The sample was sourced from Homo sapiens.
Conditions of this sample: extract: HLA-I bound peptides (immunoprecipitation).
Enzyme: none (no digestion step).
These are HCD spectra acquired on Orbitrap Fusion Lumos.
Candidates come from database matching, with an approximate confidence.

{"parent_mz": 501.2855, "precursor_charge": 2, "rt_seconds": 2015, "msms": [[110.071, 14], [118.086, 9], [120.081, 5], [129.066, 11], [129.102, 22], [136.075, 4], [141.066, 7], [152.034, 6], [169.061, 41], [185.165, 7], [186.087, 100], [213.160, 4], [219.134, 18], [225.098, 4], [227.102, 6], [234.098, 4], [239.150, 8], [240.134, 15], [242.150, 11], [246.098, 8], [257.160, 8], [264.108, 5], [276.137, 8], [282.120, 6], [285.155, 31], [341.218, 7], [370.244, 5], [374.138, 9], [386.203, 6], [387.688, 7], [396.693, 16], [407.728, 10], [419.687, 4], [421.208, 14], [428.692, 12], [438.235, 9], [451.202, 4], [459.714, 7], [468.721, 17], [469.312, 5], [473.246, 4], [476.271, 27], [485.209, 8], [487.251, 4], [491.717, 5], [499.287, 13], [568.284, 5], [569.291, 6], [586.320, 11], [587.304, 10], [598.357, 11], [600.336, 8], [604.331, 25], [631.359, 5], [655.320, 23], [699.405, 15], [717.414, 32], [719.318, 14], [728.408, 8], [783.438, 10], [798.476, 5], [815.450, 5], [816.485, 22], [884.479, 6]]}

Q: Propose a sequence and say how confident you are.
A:
#1 GQVIQKETV (99%)

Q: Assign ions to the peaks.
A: 118.086 = y1, 169.061 = b2-NH3, 185.165 = int(VI-CO), 186.087 = b2, 213.160 = int(VI), 219.134 = y2, 242.150 = int(IQ), 257.160 = a3, 285.155 = b3, 341.218 = int(QVI), 370.244 = int(IQK), 386.203 = int(QKE), 469.312 = int(VIQK), 476.271 = y4, 487.251 = int(QKET), 499.287 = int(IQKE), 586.320 = y5-H2O, 587.304 = y5-NH3, 604.331 = y5, 699.405 = y6-H2O, 717.414 = y6, 783.438 = b7, 798.476 = y7-H2O, 816.485 = y7, 884.479 = b8